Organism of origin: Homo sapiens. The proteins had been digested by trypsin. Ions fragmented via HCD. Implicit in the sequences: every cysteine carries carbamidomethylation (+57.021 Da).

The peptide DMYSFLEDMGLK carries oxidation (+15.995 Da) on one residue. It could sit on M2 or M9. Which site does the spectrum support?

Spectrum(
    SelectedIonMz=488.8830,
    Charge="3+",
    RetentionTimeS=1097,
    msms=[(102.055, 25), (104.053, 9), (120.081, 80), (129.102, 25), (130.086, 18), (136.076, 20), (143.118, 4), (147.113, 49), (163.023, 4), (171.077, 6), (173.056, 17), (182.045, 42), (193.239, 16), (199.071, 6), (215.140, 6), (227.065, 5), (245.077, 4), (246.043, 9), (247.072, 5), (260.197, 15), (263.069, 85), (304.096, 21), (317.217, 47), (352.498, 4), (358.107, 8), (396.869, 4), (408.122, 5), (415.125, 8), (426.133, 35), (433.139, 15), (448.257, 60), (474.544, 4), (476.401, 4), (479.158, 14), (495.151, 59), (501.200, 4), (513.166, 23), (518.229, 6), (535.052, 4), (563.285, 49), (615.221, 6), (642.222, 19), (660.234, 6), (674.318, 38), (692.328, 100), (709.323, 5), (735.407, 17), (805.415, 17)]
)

b2 at 263.069, y4 at 448.257 and y6 at 692.328 will fit M2 but will not fit M9. The site is M2: DM(ox)YSFLEDMGLK.

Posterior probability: 0.99
Peak annotations:
m/z 692.328: y6
m/z 263.069: b2
m/z 120.081: immonium F
m/z 448.257: y4
m/z 495.151: b4-H2O
m/z 147.113: y1
m/z 563.285: y5
m/z 317.217: y3
m/z 674.318: y6-H2O
m/z 426.133: b3
m/z 129.102: y1-H2O
m/z 102.055: immonium E
m/z 513.166: b4
m/z 304.096: internal-DMG
m/z 136.076: immonium Y
m/z 642.222: b5-H2O
m/z 130.086: y1-NH3
m/z 805.415: y7
m/z 260.197: y2
m/z 433.139: internal-EDMG
m/z 104.053: immonium M
m/z 199.071: b2-CH4SO
m/z 660.234: b5
m/z 247.072: internal-DM
m/z 408.122: b3-H2O
m/z 709.323: b6-CH4SO
m/z 227.065: internal-ED-H2O
m/z 245.077: internal-ED